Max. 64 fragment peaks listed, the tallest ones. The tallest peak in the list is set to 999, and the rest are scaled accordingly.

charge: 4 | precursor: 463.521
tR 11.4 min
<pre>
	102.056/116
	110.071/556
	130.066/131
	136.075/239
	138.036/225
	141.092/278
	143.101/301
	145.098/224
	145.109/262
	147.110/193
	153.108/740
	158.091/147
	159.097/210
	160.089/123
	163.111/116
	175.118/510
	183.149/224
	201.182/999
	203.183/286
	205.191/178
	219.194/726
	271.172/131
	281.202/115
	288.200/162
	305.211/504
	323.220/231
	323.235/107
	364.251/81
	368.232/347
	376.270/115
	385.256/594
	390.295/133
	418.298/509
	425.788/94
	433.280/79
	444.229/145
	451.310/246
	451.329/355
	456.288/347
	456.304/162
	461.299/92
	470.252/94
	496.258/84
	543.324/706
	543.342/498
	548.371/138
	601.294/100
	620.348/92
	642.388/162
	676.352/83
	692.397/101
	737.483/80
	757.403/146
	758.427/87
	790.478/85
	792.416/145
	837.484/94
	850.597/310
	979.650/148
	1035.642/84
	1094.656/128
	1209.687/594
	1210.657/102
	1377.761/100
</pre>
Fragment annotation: 175.118 is y1; 288.200 is y2; 385.256 is y3; 456.288 is y4; 543.324 is y5; 642.388 is y6; 418.298 is b1; 850.597 is b2; 979.650 is b3; 1094.656 is b4; 1209.687 is b5; 158.091 is y1-NH3; 271.172 is y2-NH3; 368.232 is y3-NH3; 1377.761 is b7-H2O; 390.295 is a1; 102.056 is imm E; 305.211 is whole tag
Assignment: [iTRAQ8plex]-IK[iTRAQ8plex]EDDVSAPLR
Confidence in the match: 99%
Bond coverage: 10 of 10
Residues the ladder does not order: none

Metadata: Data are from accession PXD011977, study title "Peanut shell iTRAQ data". Sample species: Arachis hypogaea. Sample details: run type: fraction series; material: shell; extract: high-pH reversed-phase peptide fraction; itraq channels: mixed treatment conditions. Digestion: trypsin. For these measurements the instrument was TripleTOF 5600.